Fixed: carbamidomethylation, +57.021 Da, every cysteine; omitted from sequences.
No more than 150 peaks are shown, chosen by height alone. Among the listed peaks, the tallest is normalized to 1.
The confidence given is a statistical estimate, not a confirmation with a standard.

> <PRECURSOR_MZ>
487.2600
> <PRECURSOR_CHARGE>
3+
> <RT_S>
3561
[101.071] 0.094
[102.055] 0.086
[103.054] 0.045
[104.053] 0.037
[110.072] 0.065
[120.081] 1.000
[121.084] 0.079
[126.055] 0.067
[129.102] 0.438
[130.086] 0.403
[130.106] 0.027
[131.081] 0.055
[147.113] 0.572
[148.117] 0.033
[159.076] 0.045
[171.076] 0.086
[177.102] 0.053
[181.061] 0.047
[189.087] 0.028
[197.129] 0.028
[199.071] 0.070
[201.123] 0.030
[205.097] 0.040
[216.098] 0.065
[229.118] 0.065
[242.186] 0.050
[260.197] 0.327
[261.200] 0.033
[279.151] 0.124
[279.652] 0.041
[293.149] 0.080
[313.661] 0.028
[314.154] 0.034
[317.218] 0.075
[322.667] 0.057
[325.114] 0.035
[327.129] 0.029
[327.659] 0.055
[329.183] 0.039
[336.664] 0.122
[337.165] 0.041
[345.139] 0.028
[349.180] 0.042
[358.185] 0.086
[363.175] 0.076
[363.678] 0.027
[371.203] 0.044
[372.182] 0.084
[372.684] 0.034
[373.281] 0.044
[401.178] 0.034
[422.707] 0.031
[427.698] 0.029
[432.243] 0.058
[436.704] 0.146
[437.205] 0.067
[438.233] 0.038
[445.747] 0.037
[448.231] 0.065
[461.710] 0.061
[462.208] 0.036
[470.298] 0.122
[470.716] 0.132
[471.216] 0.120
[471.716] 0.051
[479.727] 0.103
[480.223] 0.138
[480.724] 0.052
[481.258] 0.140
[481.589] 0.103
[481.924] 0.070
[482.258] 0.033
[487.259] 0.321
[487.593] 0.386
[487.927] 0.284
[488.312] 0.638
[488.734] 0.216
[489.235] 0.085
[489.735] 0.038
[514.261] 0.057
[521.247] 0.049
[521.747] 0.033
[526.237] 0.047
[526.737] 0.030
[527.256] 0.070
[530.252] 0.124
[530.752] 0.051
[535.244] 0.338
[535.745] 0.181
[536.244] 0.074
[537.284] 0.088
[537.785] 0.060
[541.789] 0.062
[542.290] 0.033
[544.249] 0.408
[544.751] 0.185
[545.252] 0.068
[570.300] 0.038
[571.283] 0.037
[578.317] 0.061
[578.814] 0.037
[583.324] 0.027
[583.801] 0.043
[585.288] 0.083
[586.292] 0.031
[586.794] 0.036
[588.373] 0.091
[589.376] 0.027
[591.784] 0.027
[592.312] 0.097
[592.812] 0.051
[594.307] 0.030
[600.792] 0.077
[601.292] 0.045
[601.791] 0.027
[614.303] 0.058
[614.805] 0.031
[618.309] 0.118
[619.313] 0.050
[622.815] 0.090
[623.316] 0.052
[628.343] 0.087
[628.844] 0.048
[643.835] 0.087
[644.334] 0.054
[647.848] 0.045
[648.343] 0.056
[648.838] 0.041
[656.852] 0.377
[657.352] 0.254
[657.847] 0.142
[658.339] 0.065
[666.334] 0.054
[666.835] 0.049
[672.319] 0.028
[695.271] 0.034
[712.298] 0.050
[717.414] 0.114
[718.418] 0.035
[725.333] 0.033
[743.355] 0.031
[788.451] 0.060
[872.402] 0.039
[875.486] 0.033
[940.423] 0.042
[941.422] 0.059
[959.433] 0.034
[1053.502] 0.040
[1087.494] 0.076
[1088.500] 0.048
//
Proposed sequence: FGSRHSAESQILK
Confidence: firm, 99%
Formula: C63H102N20O20; Matched intensity: 64%; Cleavages seen: 11 of 12; Protein: Nicotinamide N-methyltransferase (NNMT, P40261); Measured neutral mass: 1458.758 Da; Residues the ladder does not order: S3-R4
Matched peaks: 147.113 -> y1, 260.197 -> y2, 373.281 -> y3, 588.373 -> y5, 717.414 -> y6, 788.451 -> y7, 875.486 -> y8, 628.343 -> y11++, 656.852 -> y12++, 205.097 -> b2, 448.231 -> b4, 585.288 -> b5, 293.149 -> b5++, 672.319 -> b6, 336.664 -> b6++, 743.355 -> b7, 372.182 -> b7++, 872.402 -> b8, 436.704 -> b8++, 959.433 -> b9, 480.223 -> b9++, 1087.494 -> b10, 544.249 -> b10++, 600.792 -> b11++, 129.102 -> y1-H2O, 130.086 -> y1-NH3, 242.186 -> y2-H2O, 647.848 -> y12-H2O++, 648.343 -> y12-NH3++, 327.659 -> b6-H2O++, 363.175 -> b7-H2O++, 427.698 -> b8-H2O++, 941.422 -> b9-H2O, 535.244 -> b10-H2O++, 591.784 -> b11-H2O++, 177.102 -> a2, 481.258 -> precursor-H2O+++, 487.259 -> precursor+++, 131.081 -> int. SA-CO, 159.076 -> int. SA, 216.098 -> int. SQ, 327.129 -> int. ESQ-H2O, 329.183 -> int. SQI, 345.139 -> int. ESQ, 101.071 -> immonium Q, 102.055 -> immonium E, 110.072 -> immonium H, 120.081 -> immonium F, 121.084 -> immonium F M+1, 130.106 -> y1-H2O M+1, 148.117 -> y1 M+1, 261.200 -> y2 M+1, 337.165 -> b6++ M+1, 363.678 -> b7-H2O++ M+1, 372.684 -> b7++ M+1, 437.205 -> b8++ M+1, 480.724 -> b9++ M+1, 481.589 -> precursor-H2O+++ M+1, 481.924 -> precursor-H2O+++ M+2, 482.258 -> precursor-H2O+++ M+3, 487.593 -> precursor+++ M+1, 487.927 -> precursor+++ M+2, 535.745 -> b10-H2O++ M+1, 536.244 -> b10-H2O++ M+2, 544.751 -> b10++ M+1, 545.252 -> b10++ M+2, 586.292 -> b5 M+1, 589.376 -> y5 M+1, 601.292 -> b11++ M+1, 601.791 -> b11++ M+2, 628.844 -> y11++ M+1, 648.838 -> y12-NH3++ M+1, 657.352 -> y12++ M+1, 718.418 -> y6 M+1, 1088.500 -> b10 M+1

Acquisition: In terms of species, the sample is from Homo sapiens. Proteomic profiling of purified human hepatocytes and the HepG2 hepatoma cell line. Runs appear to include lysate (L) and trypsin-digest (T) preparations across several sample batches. Experimental condition: method: Q Exactive, LC-MS/MS. Protease for the digest: trypsin. Note that fragmentation was by HCD.